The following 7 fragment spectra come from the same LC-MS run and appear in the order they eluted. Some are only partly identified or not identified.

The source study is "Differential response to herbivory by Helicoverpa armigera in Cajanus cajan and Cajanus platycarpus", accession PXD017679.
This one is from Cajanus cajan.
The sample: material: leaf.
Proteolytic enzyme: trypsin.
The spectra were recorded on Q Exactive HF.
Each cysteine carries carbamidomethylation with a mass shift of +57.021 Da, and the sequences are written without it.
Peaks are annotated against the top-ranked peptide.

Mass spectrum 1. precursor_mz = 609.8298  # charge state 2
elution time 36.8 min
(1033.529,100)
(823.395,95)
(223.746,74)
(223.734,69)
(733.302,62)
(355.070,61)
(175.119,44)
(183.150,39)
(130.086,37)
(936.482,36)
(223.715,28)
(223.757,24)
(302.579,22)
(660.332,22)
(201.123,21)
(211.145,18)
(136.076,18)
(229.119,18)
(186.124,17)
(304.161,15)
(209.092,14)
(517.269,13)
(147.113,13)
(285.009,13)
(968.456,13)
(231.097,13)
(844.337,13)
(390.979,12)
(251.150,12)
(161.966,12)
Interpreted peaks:
175.119 y1 +R
304.161 y2 +E
660.332 y5 +LNE
823.395 y6 +Y
936.482 y7 +L
1033.529 y8 +P
517.269 y8++
186.124 b2 +GK
136.076 immonium Y
ID: GKPLYLNEER 95%

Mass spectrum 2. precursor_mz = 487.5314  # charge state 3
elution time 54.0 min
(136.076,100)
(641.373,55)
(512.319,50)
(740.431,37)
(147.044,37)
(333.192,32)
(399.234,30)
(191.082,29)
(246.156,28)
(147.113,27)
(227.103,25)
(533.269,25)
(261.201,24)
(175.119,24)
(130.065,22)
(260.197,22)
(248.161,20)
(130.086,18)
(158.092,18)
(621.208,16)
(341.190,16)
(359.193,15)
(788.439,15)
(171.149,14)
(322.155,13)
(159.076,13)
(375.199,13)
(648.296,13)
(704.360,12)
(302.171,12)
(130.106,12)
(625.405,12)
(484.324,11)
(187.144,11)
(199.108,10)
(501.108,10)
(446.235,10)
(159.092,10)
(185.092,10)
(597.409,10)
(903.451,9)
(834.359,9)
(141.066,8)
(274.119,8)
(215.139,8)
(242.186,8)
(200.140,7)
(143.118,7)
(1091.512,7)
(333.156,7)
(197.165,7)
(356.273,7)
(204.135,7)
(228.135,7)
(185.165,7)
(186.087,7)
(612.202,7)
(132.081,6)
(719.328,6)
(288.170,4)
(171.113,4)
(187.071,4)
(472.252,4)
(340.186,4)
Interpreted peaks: none
ID: no confident match

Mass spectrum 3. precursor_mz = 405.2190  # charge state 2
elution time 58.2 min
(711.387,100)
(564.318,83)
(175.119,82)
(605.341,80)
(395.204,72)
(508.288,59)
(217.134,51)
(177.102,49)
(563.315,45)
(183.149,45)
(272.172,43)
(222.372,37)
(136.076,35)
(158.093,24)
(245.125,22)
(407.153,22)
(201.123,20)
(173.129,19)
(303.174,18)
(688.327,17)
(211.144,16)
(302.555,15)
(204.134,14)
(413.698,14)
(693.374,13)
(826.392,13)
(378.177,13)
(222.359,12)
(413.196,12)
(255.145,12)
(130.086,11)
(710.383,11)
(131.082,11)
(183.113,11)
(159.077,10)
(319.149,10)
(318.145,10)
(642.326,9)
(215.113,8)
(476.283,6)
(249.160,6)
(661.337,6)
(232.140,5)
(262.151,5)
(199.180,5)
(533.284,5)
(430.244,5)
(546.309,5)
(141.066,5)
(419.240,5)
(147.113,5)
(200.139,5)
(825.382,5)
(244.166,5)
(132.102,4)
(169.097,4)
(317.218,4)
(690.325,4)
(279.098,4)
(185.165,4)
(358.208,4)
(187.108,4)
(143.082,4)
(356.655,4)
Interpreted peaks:
175.119 y1 +R
232.140 y2 +G
395.204 y3 +Y
508.288 y4 +L
605.341 y5 +P
303.174 y5++
158.093 y1-NH3
215.113 y2-NH3
378.177 y3-NH3
177.102 a2
136.076 immonium Y
ID: GFPLYGR 90%

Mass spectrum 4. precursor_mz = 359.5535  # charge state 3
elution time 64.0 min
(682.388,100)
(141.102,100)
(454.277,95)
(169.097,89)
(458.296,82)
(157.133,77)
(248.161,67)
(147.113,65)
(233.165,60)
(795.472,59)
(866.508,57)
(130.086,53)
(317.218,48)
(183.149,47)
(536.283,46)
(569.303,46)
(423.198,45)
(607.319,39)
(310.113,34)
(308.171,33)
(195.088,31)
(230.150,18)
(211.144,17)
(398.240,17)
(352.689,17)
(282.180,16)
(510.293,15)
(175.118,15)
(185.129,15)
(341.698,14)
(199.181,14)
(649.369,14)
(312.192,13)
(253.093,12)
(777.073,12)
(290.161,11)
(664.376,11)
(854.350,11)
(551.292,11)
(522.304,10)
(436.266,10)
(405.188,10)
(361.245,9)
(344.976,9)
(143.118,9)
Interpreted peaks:
147.113 y1 +K
510.293 y4 +YSL
312.192 y5++ +I
866.508 y7 +RS
211.144 b2 +LP
454.277 b4 +RS
130.086 y1-NH3
175.118 b3-H2O++
436.266 b4-H2O
183.149 a2
ID: LPRSIYSLK 55%

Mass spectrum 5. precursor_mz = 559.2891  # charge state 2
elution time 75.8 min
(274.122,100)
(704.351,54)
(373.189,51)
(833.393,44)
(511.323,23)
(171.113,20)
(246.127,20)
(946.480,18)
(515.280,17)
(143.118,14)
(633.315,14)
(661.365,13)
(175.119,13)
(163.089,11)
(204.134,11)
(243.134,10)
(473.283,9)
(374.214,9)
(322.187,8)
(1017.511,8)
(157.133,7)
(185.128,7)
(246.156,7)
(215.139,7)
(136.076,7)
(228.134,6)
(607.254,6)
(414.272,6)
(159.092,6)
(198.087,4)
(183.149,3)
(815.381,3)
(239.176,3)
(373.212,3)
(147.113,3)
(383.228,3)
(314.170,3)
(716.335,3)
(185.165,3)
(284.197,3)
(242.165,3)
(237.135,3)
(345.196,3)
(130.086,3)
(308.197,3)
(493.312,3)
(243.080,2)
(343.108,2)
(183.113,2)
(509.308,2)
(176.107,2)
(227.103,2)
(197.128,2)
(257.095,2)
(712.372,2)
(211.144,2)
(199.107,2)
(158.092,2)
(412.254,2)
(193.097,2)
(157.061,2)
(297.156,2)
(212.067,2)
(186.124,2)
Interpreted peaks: none
ID: no peptide assigned

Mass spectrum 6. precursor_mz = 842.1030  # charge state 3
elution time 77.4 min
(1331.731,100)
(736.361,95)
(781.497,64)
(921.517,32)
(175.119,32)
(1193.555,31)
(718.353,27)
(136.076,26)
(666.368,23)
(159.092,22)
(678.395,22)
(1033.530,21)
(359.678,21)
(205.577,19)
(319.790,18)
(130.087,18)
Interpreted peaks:
175.119 y1 +R
678.395 y5
921.517 y7 +DK
1331.731 y11
666.368 y11++
736.361 b6
1033.530 b9 +PIS
1193.555 b10 +C
718.353 b6-H2O
359.678 b6-H2O++
136.076 immonium Y
ID: RYDTLSPISCPAELDKYQVIR 90%

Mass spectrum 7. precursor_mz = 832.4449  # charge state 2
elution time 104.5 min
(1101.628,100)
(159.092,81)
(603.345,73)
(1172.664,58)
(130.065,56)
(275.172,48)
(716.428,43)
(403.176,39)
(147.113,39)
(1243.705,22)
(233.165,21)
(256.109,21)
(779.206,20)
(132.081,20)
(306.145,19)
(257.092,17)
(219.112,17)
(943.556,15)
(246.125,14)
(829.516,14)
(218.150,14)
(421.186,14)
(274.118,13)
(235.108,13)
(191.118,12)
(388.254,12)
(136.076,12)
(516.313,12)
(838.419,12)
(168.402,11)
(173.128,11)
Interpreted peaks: none
ID: none found